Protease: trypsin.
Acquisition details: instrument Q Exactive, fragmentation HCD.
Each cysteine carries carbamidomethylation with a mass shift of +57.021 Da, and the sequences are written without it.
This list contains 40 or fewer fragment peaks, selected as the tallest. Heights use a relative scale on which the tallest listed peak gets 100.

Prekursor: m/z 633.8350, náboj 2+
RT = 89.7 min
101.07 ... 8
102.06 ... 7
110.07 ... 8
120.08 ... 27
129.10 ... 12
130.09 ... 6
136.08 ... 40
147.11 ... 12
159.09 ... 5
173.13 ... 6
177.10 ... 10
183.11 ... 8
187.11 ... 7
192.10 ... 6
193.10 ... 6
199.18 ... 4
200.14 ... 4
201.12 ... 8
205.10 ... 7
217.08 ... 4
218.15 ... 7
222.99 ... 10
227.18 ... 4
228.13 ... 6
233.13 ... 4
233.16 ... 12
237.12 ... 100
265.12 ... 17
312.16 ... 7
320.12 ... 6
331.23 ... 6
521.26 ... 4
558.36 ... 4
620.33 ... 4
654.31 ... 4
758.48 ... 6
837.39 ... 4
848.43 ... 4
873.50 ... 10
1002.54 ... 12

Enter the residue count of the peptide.
It contains 11 residues.

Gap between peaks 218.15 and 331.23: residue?
The spacing of 113.08 matches leucine or isoleucine (L/I), whose residue mass is 113.08.

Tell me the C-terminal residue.
K, that is, lysine.

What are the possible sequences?
TYEDSINLLAK 0.99

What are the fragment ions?
102.06 immonium E, 129.10 y1-H2O, 130.09 y1-NH3, 136.08 immonium Y, 147.11 y1, 199.18 int LL-CO, 200.14 y2-H2O, 201.12 y2-NH3, 218.15 y2, 227.18 int LL, 228.13 int IN, 237.12 a2, 265.12 b2, 331.23 y3, 558.36 y5, 758.48 y7, 873.50 y8, 1002.54 y9

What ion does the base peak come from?
For m/z 237.12, the assignment is a2: the first 2 residues (TY), charge 1+, minus CO.

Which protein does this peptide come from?
Citrate synthase (DASC09_062520, A0AAV5QVE9, Saccharomycopsis crataegensis), residues 204 to 214; the same sequence is also encoded elsewhere (other genes: 1).

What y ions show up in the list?
y1, y2, y3, y5, y7, y8 and y9.